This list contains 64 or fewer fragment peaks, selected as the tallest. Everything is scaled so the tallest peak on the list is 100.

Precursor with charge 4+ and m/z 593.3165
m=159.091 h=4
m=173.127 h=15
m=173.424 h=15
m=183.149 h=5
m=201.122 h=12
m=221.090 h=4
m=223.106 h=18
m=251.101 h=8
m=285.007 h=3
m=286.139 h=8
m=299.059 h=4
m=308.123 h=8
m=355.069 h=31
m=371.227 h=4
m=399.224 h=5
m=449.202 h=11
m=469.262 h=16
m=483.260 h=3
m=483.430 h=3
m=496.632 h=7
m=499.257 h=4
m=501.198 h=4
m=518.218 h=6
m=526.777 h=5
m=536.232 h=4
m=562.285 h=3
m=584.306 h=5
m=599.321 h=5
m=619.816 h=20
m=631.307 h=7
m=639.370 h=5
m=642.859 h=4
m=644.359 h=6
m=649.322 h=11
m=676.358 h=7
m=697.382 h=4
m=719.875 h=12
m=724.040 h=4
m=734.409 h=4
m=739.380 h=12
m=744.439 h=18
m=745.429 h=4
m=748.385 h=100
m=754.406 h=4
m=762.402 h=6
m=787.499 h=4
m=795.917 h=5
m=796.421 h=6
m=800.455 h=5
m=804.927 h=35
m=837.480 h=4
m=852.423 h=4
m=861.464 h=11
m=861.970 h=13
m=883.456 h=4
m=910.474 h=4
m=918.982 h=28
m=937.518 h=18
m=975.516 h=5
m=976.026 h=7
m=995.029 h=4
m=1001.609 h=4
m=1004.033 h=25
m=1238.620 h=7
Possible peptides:
1. ISYGLDLIGSIWDHRPELSAK, almost certain, 99%
Modified residues: none
Monoisotopic mass: 2369.2379 Da
Precursor mass error: -0.4 ppm
Bonds covered: 14 of 20
Precursor neutral mass: 2369.237 Da
Interpreted peaks:
748.385  y13^2
804.927  y14^2
918.982  y16^2
1004.033  y18^2
619.816  y10^2
937.518  y8
223.106  internal SY-CO
469.262  y8^2
173.127  a2
861.970  y15^2 M+1
201.122  b2
739.380  y13-H2O^2
719.875  y12^2
861.464  y15^2
649.322  b6
449.202  internal YGLD
308.123  internal SYG
251.101  internal SY
286.139  internal GLD
1238.620  y10
676.358  y11^2
631.307  b6-H2O
762.402  b7
796.421  y14-NH3^2
644.359  y6
795.917  y14-H2O^2
975.516  y17^2
399.224  internal GLDL
526.777  y9^2
800.455  y7
724.040  y19^3
371.227  internal LIGS
734.409  a7
910.474  y16-NH3^2
499.257  y13^3
159.091  imm(W)
221.090  internal YG
995.029  y18-H2O^2

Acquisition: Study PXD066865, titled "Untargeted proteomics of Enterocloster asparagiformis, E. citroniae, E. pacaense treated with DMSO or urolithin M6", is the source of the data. Sample conditions: material: cell lysate; treatment: vehicle (DMSO); time: 4 h. The protease used was trypsin. The data come from Orbitrap Fusion.